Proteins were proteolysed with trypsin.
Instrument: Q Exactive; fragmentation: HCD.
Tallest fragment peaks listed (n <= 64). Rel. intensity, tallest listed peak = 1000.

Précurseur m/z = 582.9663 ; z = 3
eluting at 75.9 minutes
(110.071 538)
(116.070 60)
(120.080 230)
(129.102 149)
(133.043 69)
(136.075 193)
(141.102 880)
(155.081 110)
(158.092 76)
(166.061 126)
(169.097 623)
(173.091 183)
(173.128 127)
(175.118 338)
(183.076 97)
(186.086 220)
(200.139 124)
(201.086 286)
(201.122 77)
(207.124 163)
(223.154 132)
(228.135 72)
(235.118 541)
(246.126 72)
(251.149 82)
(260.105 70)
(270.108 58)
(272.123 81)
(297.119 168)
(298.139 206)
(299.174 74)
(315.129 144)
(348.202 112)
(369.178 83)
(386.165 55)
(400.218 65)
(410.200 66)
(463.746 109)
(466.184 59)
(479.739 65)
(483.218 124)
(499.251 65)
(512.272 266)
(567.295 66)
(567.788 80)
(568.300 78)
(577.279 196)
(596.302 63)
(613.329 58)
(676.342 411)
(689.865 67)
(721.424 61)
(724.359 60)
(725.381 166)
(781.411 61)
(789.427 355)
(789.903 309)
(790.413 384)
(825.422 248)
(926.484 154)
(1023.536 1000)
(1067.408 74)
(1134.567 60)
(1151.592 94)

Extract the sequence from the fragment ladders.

For the precursor at m/z 582.9663 in charge state 3+, the neutral mass is 1745.877 Da.

y ladder from the C-terminus, baseline water + proton = 19.018:
y1 175.118: +156.100 = R
y 577.279: +402.161 = an unresolved gap
y 676.342: +99.063 = V
y 789.427: +113.085 = L/I
y 926.484: +137.057 = H
y 1023.536: +97.052 = P
y 1151.592: +128.056 = Q
Delta (MH+ - last y): 595.29 = an unresolved gap

We read the b series from the N-terminus, starting from a proton (1.007):
b2 169.097: +168.090 = possibly A + P (order not shown)
b3 298.139: +129.042 = E
b4 369.178: +71.039 = A
b5 483.218: +114.040 = N
b6 596.302: +113.084 = L/I
b7 724.359: +128.057 = Q

What the steps support is <gap 168.090>EANLQPHLV<gap 402.161>R; they leave the rest open. I and L are not distinguished.

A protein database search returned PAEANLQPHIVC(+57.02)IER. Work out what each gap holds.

168.090: PA, 168.090 by calculation
402.161: C(+57.02)IE, 402.157 by calculation
Calculated mass 1745.888 Da; observed 1745.877 Da.

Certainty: secure
What each peak is: 175.12 = y1, 577.28 = y4, 676.34 = y5, 789.43 = y6, 926.48 = y7, 463.75 = y7^2, 1023.54 = y8, 512.27 = y8^2, 1151.59 = y9, 689.87 = y11^2, 725.38 = y12^2, 789.90 = y13^2, 825.42 = y14^2, 169.10 = b2, 298.14 = b3, 369.18 = b4, 483.22 = b5, 596.30 = b6, 724.36 = b7, 479.74 = b9^2, 158.09 = y1-NH3, 400.22 = y3-NH3, 1134.57 = y9-NH3, 567.30 = y9-H2O^2, 567.79 = y9-NH3^2, 141.10 = a2, 173.09 = int AE-CO, 183.08 = int AE-H2O, 186.09 = int AN, 200.14 = int NL-CO, 201.09 = int AE, 207.12 = int PH-CO, 223.15 = int HI-CO, 228.14 = int NL, 235.12 = int PH, 251.15 = int HI, 260.11 = int VC(+57.02), 272.12 = int AEA, 297.12 = int EAN-H2O, 315.13 = int EAN, 348.20 = int PHI, 386.17 = int AEAN, 110.07 = imm H, 133.04 = imm C(cam)